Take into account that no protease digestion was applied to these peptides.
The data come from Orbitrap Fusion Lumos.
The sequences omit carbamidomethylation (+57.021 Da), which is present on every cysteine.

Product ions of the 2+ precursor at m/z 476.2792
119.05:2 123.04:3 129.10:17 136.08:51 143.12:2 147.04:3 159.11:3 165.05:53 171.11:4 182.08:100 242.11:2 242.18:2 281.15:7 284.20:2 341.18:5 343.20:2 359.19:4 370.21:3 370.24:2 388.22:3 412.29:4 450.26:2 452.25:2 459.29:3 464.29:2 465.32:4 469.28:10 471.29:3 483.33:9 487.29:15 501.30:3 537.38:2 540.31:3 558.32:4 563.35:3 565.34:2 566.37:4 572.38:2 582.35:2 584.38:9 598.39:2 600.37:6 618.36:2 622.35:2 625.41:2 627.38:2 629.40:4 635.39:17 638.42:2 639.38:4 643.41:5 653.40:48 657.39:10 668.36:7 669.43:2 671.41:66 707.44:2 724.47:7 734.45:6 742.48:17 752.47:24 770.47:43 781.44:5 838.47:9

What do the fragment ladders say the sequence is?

The precursor m/z of 476.2792 at charge 2+ translates to a neutral mass of 950.544 Da.

y series, C-terminal end first, starting from the mass of water plus a proton (19.018):
y1 182.08: +163.06 = Y
y2 281.15: +99.07 = V
y 668.36: +387.21 = a gap that this step does not resolve
y 781.44: +113.08 = L/I
y 838.47: +57.03 = G
MH+ minus the last y ion: 113.08 = L/I

b series, N-terminal residue first, counted from a proton (1.007):
b2 171.11: +170.10 = a gap (could be A + V, or G + L/I, in either order)
b3 284.20: +113.09 = L/I
b4 412.29: +128.09 = K
b5 483.33: +71.04 = A
b6 584.38: +101.05 = T
b7 671.41: +87.03 = S
b8 770.47: +99.06 = V
Whole peptide (MH+, less water) minus the last b ion: 163.07 = Y

LGIKATSVY matches; calculated mass 950.544 Da. Caveat: nothing in these steps tells L from I.

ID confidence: 0.99
Fragment annotation:
ion	m/z
y1	182.08
b7	671.41
immonium Y	136.08
b7-H2O	653.40
b8	770.47
b8-H2O	752.47
a8	742.48
y8	838.47
b5	483.33
b6	584.38
y6	668.36
y2	281.15
a7	643.41
y7	781.44
b5-H2O	465.32
b4	412.29
b2	171.11
int(ATSV)	359.19
b6-H2O	566.37
int(KATS)	388.22
int(GIKA)	370.24
b3	284.20
a2	143.12
int(IK)	242.18